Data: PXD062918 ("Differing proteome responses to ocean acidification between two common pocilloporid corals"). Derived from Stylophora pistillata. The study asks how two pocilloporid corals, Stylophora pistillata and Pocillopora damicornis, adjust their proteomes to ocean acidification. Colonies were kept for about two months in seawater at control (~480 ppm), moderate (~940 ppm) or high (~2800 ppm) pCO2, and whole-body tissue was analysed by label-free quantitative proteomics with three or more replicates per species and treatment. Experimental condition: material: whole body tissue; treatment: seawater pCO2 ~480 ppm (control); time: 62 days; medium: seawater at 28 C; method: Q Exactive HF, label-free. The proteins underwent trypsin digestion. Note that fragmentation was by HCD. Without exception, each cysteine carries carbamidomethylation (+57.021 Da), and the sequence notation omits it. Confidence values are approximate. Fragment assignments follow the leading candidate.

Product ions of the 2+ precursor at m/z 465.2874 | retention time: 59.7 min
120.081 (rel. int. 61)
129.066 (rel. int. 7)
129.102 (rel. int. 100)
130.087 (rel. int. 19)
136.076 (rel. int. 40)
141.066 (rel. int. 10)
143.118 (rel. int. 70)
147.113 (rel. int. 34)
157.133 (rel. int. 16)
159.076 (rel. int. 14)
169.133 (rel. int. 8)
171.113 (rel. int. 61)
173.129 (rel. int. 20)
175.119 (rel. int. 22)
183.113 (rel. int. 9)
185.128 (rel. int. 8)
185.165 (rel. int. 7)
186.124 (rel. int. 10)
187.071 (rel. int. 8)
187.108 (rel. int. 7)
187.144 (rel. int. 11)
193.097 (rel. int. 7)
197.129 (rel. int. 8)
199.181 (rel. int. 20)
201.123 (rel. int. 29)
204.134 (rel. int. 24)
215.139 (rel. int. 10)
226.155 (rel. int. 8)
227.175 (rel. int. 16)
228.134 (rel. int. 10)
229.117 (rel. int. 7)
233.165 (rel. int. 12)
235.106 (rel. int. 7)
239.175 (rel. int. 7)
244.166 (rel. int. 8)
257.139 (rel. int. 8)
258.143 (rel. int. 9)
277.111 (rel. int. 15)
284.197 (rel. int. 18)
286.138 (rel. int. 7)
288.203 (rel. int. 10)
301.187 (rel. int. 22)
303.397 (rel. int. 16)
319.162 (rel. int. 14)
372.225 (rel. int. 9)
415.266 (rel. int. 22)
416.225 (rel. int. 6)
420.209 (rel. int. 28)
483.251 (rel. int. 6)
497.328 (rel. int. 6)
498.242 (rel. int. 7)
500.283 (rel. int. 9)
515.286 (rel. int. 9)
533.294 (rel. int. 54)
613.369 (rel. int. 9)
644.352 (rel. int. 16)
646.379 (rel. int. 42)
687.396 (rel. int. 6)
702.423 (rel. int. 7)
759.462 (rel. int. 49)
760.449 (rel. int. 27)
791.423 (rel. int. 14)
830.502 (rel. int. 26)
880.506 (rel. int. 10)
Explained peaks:
147.113,y1 +K
204.134,y2 +G
319.162,y3 +D
420.209,y4 +T
533.294,y5 +L
646.379,y6 +L
759.462,y7 +L
830.502,y8 +A
171.113,b2 +VA
284.197,b3 +L
129.102,y1-H2O
130.087,y1-NH3
186.124,y2-H2O
187.108,y2-NH3
515.286,y5-H2O
258.143,y5-H2O²⁺
143.118,a2
Match: VALLLTDGK (prob. 98%)
Modifications: none | Observed mass: 928.560 Da